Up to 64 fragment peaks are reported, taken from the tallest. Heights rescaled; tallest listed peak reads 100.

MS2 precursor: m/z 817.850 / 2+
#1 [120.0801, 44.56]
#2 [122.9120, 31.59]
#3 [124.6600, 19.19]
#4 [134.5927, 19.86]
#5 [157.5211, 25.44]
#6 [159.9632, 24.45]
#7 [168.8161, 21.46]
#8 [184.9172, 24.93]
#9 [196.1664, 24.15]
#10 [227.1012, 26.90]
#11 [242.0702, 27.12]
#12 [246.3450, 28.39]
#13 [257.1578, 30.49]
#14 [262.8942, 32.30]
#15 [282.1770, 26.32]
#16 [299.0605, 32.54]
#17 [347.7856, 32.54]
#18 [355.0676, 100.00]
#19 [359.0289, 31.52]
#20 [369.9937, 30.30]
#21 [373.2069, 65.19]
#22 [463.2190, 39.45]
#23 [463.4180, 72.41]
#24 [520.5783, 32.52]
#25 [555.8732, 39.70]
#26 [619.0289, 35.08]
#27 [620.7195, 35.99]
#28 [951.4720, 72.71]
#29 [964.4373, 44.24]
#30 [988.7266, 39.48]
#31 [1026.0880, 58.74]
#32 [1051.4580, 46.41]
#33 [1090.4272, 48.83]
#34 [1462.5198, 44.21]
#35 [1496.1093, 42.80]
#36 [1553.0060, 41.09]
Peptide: FDSSFSNFDSQPEK
Reliability: tentative, 60%
Precursor neutral mass: 1633.685 Da
Ion assignments:
#1 [120.0801, 44.56] <imm(F)>
#2 [122.9120, 31.59] <?>
#3 [124.6600, 19.19] <?>
#4 [134.5927, 19.86] <?>
#5 [157.5211, 25.44] <?>
#6 [159.9632, 24.45] <?>
#7 [168.8161, 21.46] <?>
#8 [184.9172, 24.93] <?>
#9 [196.1664, 24.15] <?>
#10 [227.1012, 26.90] <?>
#11 [242.0702, 27.12] <?>
#12 [246.3450, 28.39] <?>
#13 [257.1578, 30.49] <?>
#14 [262.8942, 32.30] <?>
#15 [282.1770, 26.32] <?>
#16 [299.0605, 32.54] <?>
#17 [347.7856, 32.54] <?>
#18 [355.0676, 100.00] <?>
#19 [359.0289, 31.52] <?>
#20 [369.9937, 30.30] <?>
#21 [373.2069, 65.19] <y3>
#22 [463.2190, 39.45] <?>
#23 [463.4180, 72.41] <?>
#24 [520.5783, 32.52] <?>
#25 [555.8732, 39.70] <?>
#26 [619.0289, 35.08] <?>
#27 [620.7195, 35.99] <?>
#28 [951.4720, 72.71] <?>
#29 [964.4373, 44.24] <y8>
#30 [988.7266, 39.48] <?>
#31 [1026.0880, 58.74] <?>
#32 [1051.4580, 46.41] <y9>
#33 [1090.4272, 48.83] <?>
#34 [1462.5198, 44.21] <?>
#35 [1496.1093, 42.80] <?>
#36 [1553.0060, 41.09] <?>

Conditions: The sample derives from Arabidopsis thaliana. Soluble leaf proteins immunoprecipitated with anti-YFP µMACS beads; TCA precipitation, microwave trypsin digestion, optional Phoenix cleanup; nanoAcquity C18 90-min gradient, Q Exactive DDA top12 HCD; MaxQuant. The sample was digested using trypsin. What were the spectra measured on? Q Exactive. Fragments with a clear isotope pattern were recalculated as singly charged ions.